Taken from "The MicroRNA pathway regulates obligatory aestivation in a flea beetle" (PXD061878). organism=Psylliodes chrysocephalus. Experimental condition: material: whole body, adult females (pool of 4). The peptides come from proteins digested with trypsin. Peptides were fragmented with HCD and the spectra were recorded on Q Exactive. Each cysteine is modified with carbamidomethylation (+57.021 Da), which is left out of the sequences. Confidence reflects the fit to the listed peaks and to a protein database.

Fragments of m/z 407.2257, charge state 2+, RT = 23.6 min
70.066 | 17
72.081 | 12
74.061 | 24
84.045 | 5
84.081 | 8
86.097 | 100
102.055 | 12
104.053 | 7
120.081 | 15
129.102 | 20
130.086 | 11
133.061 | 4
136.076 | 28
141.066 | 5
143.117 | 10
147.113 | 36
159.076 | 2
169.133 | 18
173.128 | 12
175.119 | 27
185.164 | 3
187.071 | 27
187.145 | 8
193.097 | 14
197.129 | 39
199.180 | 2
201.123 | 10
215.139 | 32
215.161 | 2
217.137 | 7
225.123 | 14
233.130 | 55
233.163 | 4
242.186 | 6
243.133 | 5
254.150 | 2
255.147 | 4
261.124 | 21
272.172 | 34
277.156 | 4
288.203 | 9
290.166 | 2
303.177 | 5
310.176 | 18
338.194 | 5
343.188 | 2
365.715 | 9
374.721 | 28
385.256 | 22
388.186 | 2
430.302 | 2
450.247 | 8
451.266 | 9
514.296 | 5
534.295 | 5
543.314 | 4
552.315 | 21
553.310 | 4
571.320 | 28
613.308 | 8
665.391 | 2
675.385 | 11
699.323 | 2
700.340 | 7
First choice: ELGEIPR
Match confidence: 0.99
Close rivals: -
Calculated monoisotopic mass: 812.4392 Da; Protein match: Uncharacterized protein (PSYICH_LOCUS9389, A0A9P0GGN6); Observed mass: 812.437 Da
Peak identities:
70.066	immonium P
84.045	immonium E-H2O
86.097	immonium L/I
102.055	a(1)
175.119	y(1)
215.139	a(2)
225.123	b(2)-H2O
243.133	b(2)
255.147	y(2)-NH3
272.172	y(2)
277.156	y(5)-H2O++
385.256	y(3)
514.296	y(4)
553.310	y(5)-H2O
571.320	y(5)